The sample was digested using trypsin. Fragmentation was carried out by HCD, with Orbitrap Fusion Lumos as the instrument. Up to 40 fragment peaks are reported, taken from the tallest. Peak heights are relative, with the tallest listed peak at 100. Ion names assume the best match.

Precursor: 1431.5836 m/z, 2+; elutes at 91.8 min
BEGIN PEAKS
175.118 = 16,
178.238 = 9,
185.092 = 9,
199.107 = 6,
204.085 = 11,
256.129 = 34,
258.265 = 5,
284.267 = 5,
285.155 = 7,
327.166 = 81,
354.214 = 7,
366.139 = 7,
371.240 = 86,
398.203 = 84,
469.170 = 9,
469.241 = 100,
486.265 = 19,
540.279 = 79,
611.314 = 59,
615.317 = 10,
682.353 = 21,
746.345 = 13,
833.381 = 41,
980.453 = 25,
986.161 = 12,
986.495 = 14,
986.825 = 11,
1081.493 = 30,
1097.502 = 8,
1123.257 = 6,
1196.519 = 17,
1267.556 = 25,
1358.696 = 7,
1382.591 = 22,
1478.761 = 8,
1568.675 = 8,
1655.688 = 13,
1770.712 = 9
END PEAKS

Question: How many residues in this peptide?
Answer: Length: 28 residues.

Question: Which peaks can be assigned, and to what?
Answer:
175.118	y1
371.240	y3
486.265	y4
615.317	y5
746.345	y6
833.381	y7
980.453	y8
1081.493	y9
1196.519	y10
1267.556	y11
1382.591	y12
1568.675	y13
1655.688	y14
1770.712	y15
185.092	b2
256.129	b3
327.166	b4
398.203	b5
469.241	b6
540.279	b7
611.314	b8
682.353	b9
354.214	y3-17
285.155	int AAAA

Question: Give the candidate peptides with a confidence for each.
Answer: [+42.0106]-AAAAAAAAAAGDS[+79.9663]DSWDADTFSMEDPVR (95%)

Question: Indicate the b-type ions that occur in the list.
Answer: b2, b3, b4, b5, b6, b7, b8 and b9.

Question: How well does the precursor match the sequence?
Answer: That is an error of +1.4 ppm, since the calculated m/z is 1431.5817.